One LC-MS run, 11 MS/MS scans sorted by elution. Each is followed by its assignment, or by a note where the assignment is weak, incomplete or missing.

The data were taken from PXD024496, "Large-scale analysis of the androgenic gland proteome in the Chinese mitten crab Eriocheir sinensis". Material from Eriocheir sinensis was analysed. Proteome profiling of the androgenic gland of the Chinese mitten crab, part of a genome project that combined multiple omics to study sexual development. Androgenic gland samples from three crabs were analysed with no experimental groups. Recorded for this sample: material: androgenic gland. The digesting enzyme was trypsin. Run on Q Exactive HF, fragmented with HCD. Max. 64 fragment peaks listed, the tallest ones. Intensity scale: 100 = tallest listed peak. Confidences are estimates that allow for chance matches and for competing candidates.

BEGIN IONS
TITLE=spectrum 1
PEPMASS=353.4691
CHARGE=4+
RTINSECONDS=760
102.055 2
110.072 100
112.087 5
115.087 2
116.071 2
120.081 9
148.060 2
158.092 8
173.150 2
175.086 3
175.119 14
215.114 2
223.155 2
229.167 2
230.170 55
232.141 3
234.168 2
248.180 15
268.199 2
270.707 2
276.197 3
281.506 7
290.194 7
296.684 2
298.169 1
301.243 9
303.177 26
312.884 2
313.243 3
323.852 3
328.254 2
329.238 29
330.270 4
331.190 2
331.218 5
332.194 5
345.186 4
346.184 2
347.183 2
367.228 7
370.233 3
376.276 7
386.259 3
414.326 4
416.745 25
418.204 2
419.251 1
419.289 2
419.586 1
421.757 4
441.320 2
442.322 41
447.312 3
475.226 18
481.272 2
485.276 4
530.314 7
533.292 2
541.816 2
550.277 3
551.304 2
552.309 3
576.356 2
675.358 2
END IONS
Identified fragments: 110.072: Imm-H, 112.087: Imm-R-17, 158.092: y1-17, 175.119: y1, 215.114: y2-17, 230.170: tag ion, 232.141: y2, 290.194: b3^2, 301.243: a1, 303.177: y3, 312.884: b4^3, 323.852: y7^3, 329.238: b1, 370.233: b6^3, 414.326: a2, 416.745: y6^2, 418.204: y4, 442.322: b2, 475.226: y5, 485.276: y7^2, 530.314: int. K[TMT6plex]GN[Deamidated], 541.816: y8^2
Best hit: [TMT6plex]-VIHK[TMT6plex]GN[Deamidated]AGR
Probability: 99%
Close rivals: none
Monoisotopic mass: 1409.8509 Da | Order not shown by the fragments: none

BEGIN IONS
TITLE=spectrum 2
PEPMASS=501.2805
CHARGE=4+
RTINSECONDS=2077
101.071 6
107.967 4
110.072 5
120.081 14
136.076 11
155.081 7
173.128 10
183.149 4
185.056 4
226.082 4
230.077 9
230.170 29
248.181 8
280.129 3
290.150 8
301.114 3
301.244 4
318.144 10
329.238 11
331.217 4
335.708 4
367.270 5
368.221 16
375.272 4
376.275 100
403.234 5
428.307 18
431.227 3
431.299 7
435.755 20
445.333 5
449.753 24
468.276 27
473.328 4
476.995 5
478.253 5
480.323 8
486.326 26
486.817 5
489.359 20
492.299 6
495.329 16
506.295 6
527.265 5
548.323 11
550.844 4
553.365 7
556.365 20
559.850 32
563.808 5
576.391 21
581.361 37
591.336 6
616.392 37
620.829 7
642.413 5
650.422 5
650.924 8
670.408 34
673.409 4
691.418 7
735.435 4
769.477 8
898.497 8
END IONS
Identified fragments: 110.072: Imm-H, 136.076: Imm-Y, 155.081: int. PG, 230.077: int. N[Deamidated]N, 230.170: tag ion, 301.114: int. N[Deamidated]NA, 318.144: int. PGY, 331.217: b1, 368.221: b5^2, 376.275: y1, 431.227: int. LPGY, 449.753: b6^2, 468.276: b2, 489.359: y2, 506.295: b7^2, 553.365: a3, 563.808: b8^2, 576.391: y3, 581.361: b3, 620.829: b9^2, 673.409: y4-18, 691.418: y4, 735.435: b5, 898.497: b6
Best hit: [TMT6plex]-THLPGYIN[Deamidated]NADSIK[TMT6plex]
Probability: 85%
Close rivals: [TMT6plex]-THLPGYINN[Deamidated]ADSIK[TMT6plex] [10%]
Same sequence; the site is what is uncertain.
Monoisotopic mass: 2001.0937 Da | Order not shown by the fragments: P4-G5

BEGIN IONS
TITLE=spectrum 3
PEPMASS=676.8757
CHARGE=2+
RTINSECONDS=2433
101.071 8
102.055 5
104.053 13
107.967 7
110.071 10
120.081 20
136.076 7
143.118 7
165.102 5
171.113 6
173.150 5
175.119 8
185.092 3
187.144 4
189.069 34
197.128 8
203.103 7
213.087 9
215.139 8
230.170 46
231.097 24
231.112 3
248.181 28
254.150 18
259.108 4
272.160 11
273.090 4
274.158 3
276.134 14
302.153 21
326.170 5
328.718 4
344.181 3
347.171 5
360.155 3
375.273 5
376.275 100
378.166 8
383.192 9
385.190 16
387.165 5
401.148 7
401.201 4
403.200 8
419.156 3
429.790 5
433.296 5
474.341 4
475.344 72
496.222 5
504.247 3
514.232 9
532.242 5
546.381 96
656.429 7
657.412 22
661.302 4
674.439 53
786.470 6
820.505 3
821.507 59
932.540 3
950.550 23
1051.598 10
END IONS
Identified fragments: 101.071: Imm-Q, 102.055: Imm-E, 104.053: Imm-M, 120.081: Imm-F, 143.118: int. GL-28, 171.113: int. GL, 187.144: int. LT-28, 189.069: b2, 197.128: int. LT-18, 203.103: int. TE-28, 213.087: int. TE-18, 215.139: int. LT, 230.170: tag ion, 231.097: int. TE, 254.150: int. GLT-18, 272.160: int. GLT, 274.158: a3, 276.134: int. FQ, 302.153: b3, 326.170: int. LTE-18, 344.181: int. LTE, 347.171: int. FQA, 360.155: int. TEF-18, 376.275: y1, 378.166: int. TEF, 385.190: b4-18, 401.201: int. GLTE, 403.200: b4, 475.344: y2, 504.247: a5, 514.232: b5-18, 532.242: b5, 546.381: y3, 656.429: y4-18, 657.412: y4-17, 661.302: b6-18, 674.439: y4, 821.507: y5, 932.540: y6-18, 950.550: y6, 1051.598: y7
Best hit: MGLTEFQAVK[TMT6plex]
Probability: 99%
Close rivals: none
Monoisotopic mass: 1351.7373 Da | Order not shown by the fragments: M1-G2

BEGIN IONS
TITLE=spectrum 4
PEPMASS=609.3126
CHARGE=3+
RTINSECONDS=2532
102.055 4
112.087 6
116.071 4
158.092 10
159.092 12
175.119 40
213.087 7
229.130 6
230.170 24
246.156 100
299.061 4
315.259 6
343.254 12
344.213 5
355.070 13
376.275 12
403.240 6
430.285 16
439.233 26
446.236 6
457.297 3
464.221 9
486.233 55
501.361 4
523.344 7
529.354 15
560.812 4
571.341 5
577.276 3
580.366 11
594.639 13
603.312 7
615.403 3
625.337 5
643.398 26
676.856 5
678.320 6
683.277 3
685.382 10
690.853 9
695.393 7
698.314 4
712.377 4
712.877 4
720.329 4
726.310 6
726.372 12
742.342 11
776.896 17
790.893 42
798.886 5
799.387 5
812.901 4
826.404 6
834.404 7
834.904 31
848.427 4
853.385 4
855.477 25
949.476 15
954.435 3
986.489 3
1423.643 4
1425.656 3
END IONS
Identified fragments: 102.055: Imm-E, 112.087: Imm-R-17, 158.092: y1-17, 175.119: y1, 229.130: y2-17, 230.170: tag ion, 246.156: y2, 315.259: a1, 343.254: b1, 430.285: b2, 446.236: y4, 501.361: a3, 529.354: b3, 577.276: y5, 603.312: prec-18^3, 615.403: a4, 643.398: b4, 678.320: y6, 742.342: y14^2, 848.427: y8, 949.476: y9
Best hit: [TMT6plex]-LSVNPDTGLTMAEAR with a sodium ion in place of a proton (+21.982 Da) (unlocalised)
Probability: 90%
Close rivals: none

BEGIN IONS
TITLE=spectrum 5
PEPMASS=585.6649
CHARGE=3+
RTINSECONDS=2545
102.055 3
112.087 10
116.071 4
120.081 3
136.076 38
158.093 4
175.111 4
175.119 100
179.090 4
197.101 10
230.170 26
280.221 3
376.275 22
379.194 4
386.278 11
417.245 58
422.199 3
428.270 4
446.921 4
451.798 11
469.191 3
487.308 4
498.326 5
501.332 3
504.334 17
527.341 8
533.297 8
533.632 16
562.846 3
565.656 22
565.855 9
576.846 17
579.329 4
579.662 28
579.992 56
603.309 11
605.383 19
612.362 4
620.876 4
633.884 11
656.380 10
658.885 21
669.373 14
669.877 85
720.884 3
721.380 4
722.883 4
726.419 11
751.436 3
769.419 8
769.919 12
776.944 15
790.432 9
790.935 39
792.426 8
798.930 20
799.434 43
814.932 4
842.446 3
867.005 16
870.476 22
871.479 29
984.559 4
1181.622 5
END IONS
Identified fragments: 102.055: Imm-E, 112.087: Imm-R-17, 158.093: y1-17, 175.119: y1, 230.170: tag ion, 386.278: b3^2, 417.245: y3, 451.798: b4^2, 501.332: b5^2, 576.846: b6^2, 579.662: prec-18^3, 579.992: prec-17^3, 603.309: y5, 612.362: b7^2, 669.877: b8^2, 726.419: b9^2, 790.935: b10^2
Best hit: [TMT6plex]-K[TMT6plex]LAMVEADLER with a sodium ion in place of a proton (+21.982 Da) (unlocalised)
Probability: 90%
Close rivals: none

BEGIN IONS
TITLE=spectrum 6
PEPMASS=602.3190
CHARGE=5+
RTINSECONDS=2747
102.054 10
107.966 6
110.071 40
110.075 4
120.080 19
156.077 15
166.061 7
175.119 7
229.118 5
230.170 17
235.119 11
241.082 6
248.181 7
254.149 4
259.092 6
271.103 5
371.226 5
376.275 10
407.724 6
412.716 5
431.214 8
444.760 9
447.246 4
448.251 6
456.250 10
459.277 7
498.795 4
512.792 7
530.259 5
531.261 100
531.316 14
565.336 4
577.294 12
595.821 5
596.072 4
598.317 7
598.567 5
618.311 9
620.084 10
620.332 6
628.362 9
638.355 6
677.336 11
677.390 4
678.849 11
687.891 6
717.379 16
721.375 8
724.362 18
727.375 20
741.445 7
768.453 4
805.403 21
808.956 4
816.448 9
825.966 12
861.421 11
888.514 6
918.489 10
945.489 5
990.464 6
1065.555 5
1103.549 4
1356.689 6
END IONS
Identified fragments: 102.054: Imm-E, 110.071: Imm-H, 120.080: Imm-F, 175.119: y1, 229.118: int. DL, 230.170: tag ion, 235.119: int. PH, 254.149: int. PGV, 431.214: y7^2, 448.251: y4, 531.261: b3, 577.294: y5, 678.849: y12^2, 721.375: b9^2, 724.362: y6, 727.375: y13^2, 861.421: y7, 990.464: y8, 1103.549: y9, 1356.689: y12
Best hit: [TMT6plex]-Q[Deamidated]GDPHGK[TMT6plex]FDLPPGVLEHFETATR
Probability: 95%
Close rivals: none
Monoisotopic mass: 3006.5605 Da | Order not shown by the fragments: Q1-D3, P4-D9, P12-V14, T20-T22

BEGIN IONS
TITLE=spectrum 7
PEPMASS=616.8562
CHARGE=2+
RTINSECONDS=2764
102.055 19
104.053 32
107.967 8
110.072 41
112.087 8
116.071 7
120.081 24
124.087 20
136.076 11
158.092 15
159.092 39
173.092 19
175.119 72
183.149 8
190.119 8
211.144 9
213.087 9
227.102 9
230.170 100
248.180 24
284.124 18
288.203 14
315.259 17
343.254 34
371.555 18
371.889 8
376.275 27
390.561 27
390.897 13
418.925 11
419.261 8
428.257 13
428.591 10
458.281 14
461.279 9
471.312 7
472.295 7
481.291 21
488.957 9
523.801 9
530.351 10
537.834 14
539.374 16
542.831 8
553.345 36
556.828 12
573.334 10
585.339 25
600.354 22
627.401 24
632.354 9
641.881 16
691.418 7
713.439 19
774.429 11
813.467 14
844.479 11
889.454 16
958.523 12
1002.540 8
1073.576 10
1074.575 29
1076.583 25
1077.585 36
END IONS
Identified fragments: 102.055: Imm-E, 104.053: Imm-M, 112.087: Imm-R-17, 158.092: y1-17, 175.119: y1, 230.170: tag ion, 315.259: a1, 343.254: b1, 471.312: b2, 600.354: b3, 632.354: y5, 713.439: b4, 844.479: b5, 889.454: y7, 958.523: b6
Best hit: [TMT6plex]-LQELMNVR isolated at M+1
Probability: 99%
Close rivals: none
Monoisotopic mass: 1230.6957 Da | Order not shown by the fragments: none

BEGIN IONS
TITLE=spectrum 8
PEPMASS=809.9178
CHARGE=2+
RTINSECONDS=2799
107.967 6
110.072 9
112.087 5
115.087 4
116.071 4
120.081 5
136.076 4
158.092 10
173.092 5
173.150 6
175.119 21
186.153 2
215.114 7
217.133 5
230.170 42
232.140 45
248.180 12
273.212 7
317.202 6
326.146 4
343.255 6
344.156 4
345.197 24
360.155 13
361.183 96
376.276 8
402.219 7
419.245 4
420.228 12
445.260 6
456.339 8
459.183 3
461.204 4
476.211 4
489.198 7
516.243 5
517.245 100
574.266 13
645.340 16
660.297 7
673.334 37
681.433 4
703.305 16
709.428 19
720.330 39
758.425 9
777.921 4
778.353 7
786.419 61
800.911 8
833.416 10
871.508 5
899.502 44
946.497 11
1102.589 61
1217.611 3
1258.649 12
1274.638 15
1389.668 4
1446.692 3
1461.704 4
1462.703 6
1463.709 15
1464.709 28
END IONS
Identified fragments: 112.087: Imm-R-17, 120.081: Imm-F, 158.092: y1-17, 175.119: y1, 215.114: y2-17, 230.170: tag ion, 232.140: y2, 317.202: a1, 344.156: y3-17, 345.197: b1, 360.155: int. PFD, 361.183: y3, 402.219: b2, 459.183: y4-17, 476.211: y4, 489.198: int. PFDE, 517.245: b3, 574.266: b4, 645.340: a5, 673.334: b5, 703.305: y6-17, 720.330: y6, 758.425: a6, 786.419: b6, 800.911: prec-18^2, 833.416: y7, 871.508: a7, 899.502: b7, 946.497: y8, 1102.589: y10, 1217.611: y11, 1258.649: b10, 1274.638: y12
Best hit: [TMT6plex]-DGN[Deamidated]GVLIPFDEGR
Probability: 99%
Close rivals: none
Monoisotopic mass: 1617.8201 Da | Order not shown by the fragments: P8-F9

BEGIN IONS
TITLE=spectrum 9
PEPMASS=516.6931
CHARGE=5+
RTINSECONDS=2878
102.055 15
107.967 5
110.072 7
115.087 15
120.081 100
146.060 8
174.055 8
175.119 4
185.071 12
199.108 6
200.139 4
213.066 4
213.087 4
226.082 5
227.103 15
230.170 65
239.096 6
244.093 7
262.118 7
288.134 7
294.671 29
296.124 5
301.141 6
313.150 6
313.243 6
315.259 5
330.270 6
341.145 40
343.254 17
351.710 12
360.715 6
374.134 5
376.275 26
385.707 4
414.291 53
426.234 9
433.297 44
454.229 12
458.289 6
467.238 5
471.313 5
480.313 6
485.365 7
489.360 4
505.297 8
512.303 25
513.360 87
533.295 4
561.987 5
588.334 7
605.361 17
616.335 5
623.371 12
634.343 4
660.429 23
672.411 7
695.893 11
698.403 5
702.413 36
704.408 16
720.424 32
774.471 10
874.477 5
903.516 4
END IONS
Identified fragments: 102.055: Imm-E, 120.081: Imm-F, 199.108: int. PE-28, 226.082: int. NE-18, 227.103: int. PE, 230.170: tag ion, 244.093: int. NE, 262.118: int. FN, 315.259: a1, 343.254: b1, 376.275: y1, 414.291: b2, 433.297: y2, 485.365: a3, 505.297: int. M[Oxidation]K[TMT6plex], 513.360: b3, 616.335: int. EM[Oxidation]K[TMT6plex]-18, 634.343: int. EM[Oxidation]K[TMT6plex], 660.429: b4, 695.893: b8-17^2, 704.408: b8^2, 774.471: b5, 903.516: b6
Best hit: [TMT6plex]-IAVFNEM[Oxidation]K[TMT6plex]PEN[Deamidated]IPWGK[TMT6plex] isolated at M+2
Probability: 75%
Close rivals: [TMT6plex]-IAVFNEM[Oxidation]K[TMT6plex]PENIPWGK[TMT6plex] isolated at M+3 [15%]
A deamidated peptide is hard to tell from a heavier isotope of the unmodified one.

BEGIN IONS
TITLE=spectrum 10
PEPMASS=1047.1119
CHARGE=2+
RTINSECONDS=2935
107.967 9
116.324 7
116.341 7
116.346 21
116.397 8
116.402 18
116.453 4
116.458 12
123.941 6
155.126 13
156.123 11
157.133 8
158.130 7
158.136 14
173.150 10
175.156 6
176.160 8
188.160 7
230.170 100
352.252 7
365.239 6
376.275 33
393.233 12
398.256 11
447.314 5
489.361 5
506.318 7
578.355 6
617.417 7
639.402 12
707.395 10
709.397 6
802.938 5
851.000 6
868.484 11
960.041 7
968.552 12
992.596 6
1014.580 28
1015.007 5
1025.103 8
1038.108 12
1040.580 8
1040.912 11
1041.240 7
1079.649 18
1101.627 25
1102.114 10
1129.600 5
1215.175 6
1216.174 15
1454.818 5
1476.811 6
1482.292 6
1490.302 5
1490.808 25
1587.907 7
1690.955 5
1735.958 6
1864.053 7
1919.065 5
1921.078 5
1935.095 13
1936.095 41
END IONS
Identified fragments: 230.170: tag ion, 365.239: a1, 376.275: y1, 393.233: b1, 489.361: y2, 506.318: b2, 617.417: y3, 802.938: b9^2, 851.000: y10^2, 1014.580: y6, 1038.108: prec-18^2, 1079.649: b5, 1129.600: y7, 1476.811: b8, 1587.907: y9
Best hit: [TMT6plex]-YLTK[TMT6plex]DVFEQLK[TMT6plex], carrying a sodium ion in place of a proton (+21.982 Da) at an undetermined site
Probability: 90%
Close rivals: none

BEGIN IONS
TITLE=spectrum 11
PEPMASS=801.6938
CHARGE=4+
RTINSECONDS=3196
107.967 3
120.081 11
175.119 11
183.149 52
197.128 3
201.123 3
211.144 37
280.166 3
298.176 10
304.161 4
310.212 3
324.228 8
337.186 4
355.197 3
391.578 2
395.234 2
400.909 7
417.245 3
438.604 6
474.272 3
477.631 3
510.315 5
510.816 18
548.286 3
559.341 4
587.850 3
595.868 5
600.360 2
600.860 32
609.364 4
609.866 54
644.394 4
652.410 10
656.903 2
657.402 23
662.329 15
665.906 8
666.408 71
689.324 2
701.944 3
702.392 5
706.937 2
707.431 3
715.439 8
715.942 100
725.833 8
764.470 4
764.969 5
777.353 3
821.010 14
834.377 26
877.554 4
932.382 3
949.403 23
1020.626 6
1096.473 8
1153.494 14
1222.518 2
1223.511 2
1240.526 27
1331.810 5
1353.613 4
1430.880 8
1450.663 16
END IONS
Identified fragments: 120.081: Imm-F, 175.119: y1, 183.149: int. PI-28, 197.128: int. VP, 201.123: int. IS, 211.144: int. PI, 280.166: int. PIS-18, 298.176: int. PIS, 304.161: y2, 310.212: int. IVP, 324.228: int. PIL, 355.197: int. PISG, 417.245: y3, 510.816: b5^2, 548.286: y4, 559.341: b6^2, 600.860: b7-18^2, 609.866: b7^2, 657.402: b8-18^2, 662.329: y5, 666.408: b8^2, 706.937: b9-18^2, 707.431: b9-17^2, 715.942: b9^2, 725.833: y13^2, 764.470: b10^2, 764.969: b10^2+i, 777.353: y6, 821.010: b11^2, 834.377: y7, 877.554: b12^2, 932.382: y8-17, 949.403: y8, 1020.626: b5, 1096.473: y9, 1153.494: y10, 1222.518: y11-18, 1223.511: y11-18+i, 1240.526: y11, 1331.810: b8, 1353.613: y12, 1430.880: b9, 1450.663: y13
Best hit: [TMT6plex]-K[TMT6plex]VGYNPTIVPILPISGFN[Deamidated]GDNMLER
Probability: 99%
Close rivals: none
Monoisotopic mass: 3202.7466 Da | Order not shown by the fragments: K1-N5